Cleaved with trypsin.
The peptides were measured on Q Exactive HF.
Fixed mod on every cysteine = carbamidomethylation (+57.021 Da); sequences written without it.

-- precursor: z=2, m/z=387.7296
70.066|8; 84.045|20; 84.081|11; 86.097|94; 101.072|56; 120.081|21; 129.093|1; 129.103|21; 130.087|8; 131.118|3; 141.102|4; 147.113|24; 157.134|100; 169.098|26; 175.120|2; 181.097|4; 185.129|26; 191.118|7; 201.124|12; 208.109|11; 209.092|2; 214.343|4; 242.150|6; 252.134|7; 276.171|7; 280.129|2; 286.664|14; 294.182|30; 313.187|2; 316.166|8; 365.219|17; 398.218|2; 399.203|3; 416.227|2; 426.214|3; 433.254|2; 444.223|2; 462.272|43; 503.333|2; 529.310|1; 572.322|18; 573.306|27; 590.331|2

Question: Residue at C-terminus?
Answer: K = lysine.

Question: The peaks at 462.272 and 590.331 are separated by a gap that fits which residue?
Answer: Taking the difference yields 128.059, in agreement with glutamine (Q), residue mass 128.059.

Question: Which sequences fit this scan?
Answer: {"ALQPAFK": "99%"}

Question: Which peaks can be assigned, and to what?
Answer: {"147.113": "y1 +K", "294.182": "y2 +F", "365.219": "y3 +A", "462.272": "y4 +P", "590.331": "y5 +Q", "185.129": "b2 +AL", "313.187": "b3 +Q", "129.103": "y1-H2O", "130.087": "y1-NH3", "276.171": "y2-H2O", "573.306": "y5-NH3", "157.134": "a2", "141.102": "int PA-CO", "169.098": "int PA", "242.150": "int LQ", "316.166": "int PAF", "444.223": "int QPAF", "70.066": "immonium P", "84.045": "immonium Q-NH3", "84.081": "immonium K-NH3", "86.097": "immonium L/I", "101.072": "immonium Q", "120.081": "immonium F"}

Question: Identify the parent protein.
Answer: KY-like immunoglobulin-like domain-containing protein (DPMN_098605, A0A9D4LCH7), residues 119 to 125.

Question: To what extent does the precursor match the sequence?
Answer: The calculated m/z equals 387.7291; accordingly, the error equals +1.4 ppm.

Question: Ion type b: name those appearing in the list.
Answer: b2 and b3.

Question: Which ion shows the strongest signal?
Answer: mz=157.134; ion=a2; description=the first 2 residues (AL), charge 1+, minus CO